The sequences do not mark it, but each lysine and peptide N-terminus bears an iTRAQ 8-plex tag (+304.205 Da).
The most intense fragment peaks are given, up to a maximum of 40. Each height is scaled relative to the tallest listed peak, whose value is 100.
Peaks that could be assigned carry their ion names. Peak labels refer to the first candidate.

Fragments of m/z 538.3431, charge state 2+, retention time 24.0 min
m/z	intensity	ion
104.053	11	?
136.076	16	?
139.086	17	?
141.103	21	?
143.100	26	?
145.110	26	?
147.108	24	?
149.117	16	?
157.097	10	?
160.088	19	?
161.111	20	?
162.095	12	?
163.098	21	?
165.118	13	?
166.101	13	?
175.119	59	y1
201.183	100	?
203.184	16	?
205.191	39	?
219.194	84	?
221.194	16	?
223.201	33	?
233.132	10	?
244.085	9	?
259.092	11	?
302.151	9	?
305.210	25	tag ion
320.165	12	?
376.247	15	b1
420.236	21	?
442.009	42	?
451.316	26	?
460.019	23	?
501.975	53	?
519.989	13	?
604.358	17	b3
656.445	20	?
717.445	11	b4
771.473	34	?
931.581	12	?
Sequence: AVEILAR (low, 45%); else DLAILAR (very low, 15%)
The evidence is split between these peptides.
Neutral mass: 1074.672 Da

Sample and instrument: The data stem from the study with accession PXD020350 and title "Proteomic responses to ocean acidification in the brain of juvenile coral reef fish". The sample analysed here came from Acanthochromis polyacanthus. Conditions of this sample: material: whole brain; time: juvenile, 5 weeks old; extract: protein, tryptic peptides, SCX fractionated; mixed channels: control and elevated CO2 (short-term, long-term, inter-generational) for sensitive and tolerant parental phenotypes. Enzyme used for proteolysis: trypsin. The peptides were measured on Q Exactive HF.